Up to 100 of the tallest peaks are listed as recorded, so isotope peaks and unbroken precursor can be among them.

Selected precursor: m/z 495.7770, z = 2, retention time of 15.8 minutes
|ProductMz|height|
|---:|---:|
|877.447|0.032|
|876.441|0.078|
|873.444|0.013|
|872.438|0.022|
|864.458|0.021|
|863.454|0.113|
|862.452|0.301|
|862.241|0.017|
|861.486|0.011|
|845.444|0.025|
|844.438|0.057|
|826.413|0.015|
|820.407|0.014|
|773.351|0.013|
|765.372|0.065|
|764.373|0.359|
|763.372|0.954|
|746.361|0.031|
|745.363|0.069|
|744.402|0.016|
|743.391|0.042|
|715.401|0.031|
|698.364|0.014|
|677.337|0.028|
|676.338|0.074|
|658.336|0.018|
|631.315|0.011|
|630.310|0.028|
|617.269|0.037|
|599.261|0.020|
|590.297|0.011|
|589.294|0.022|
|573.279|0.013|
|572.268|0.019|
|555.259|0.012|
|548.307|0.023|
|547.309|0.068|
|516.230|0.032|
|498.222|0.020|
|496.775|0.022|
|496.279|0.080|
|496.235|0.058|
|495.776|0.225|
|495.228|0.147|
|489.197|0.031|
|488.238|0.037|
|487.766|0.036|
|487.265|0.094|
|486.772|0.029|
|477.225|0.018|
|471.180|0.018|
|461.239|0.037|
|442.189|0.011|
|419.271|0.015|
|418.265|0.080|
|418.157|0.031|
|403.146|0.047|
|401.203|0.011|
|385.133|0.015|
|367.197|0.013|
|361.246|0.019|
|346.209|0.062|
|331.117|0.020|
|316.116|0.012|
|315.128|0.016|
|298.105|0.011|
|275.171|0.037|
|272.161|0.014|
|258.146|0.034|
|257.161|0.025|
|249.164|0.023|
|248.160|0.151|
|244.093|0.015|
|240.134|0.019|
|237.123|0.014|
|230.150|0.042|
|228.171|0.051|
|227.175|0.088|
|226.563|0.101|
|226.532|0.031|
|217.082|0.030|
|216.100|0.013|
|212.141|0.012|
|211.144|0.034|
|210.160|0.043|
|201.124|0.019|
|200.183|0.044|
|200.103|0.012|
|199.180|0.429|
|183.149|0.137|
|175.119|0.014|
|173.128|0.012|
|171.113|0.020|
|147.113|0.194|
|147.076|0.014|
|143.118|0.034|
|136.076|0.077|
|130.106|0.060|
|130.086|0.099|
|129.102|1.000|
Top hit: KVSEEGLTK
Match probability: 0.99
PTMs: none
Formula: C42H75N11O16
Mass error: +0.1 ppm
Matched intensity: 48%
Cleavages seen: 7 of 8
Species: Fervidobacterium pennivorans
Residues the ladder does not order: S3-E4
Labelled peaks: [(129.102, "y1-H2O"), (862.452, "y8"), (495.776, "prec^2+"), (147.113, "y1"), (248.160, "y2"), (863.454, "y8 isotope"), (130.086, "y1-NH3"), (487.265, "prec-NH3^2+"), (496.279, "prec^2+ isotope"), (418.265, "y4"), (745.363, "y7-H2O"), (547.309, "y5"), (130.106, "y1-H2O isotope"), (844.438, "b8"), (228.171, "b2"), (403.146, "int. SEEG"), (210.160, "b2-H2O"), (743.391, "b7"), (230.150, "y2-H2O"), (487.766, "prec-NH3^2+ isotope"), (211.144, "b2-NH3"), (143.118, "int. GL-CO"), (746.361, "y7-H2O isotope"), (715.401, "a7"), (217.082, "int. SE"), (486.772, "prec-H2O^2+"), (630.310, "b6"), (845.444, "b8 isotope"), (249.164, "y2 isotope"), (548.307, "y5 isotope"), (864.458, "y8 2nd isotope"), (171.113, "int. GL"), (201.124, "y4-NH3^2+"), (361.246, "y3"), (658.336, "y6-H2O"), (419.271, "y4 isotope"), (272.161, "int. GLT"), (316.116, "int. EEG"), (631.315, "b6 isotope"), (298.105, "int. EEG-H2O"), (401.203, "int. EGLT")]

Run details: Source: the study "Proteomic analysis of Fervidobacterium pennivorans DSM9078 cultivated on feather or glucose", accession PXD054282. Sample source (organism): Fervidobacterium pennivorans DSM 9078. Sample conditions: strain: DSM 9078; genome: CP003260. The peptides result from digestion with trypsin. MS instrument: Orbitrap Exploris 480.